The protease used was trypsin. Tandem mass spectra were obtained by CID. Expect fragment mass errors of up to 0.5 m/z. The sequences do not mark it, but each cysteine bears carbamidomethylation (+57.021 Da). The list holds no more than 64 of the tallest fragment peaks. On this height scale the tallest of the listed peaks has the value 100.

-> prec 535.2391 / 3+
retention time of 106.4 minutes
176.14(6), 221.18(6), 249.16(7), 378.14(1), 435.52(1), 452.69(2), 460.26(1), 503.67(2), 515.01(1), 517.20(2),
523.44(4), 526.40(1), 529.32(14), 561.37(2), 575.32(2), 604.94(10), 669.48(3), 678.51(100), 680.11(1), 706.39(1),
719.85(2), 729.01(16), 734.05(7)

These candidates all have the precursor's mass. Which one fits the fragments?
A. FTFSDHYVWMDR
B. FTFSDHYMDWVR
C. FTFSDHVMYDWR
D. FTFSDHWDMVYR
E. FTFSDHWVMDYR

Best fit: B
Count the b and y ions that match: 8 for A, 11 for B, 7 for C, 7 for D and 7 for E.

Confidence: confident
Ions assigned: 604.94 [y9++] | 678.51 [y10++] | 729.01 [y11++] | 249.16 [b2] | 669.48 [y10-H2O++] | 221.18 [a2] | 529.32 [prec-H2O+++]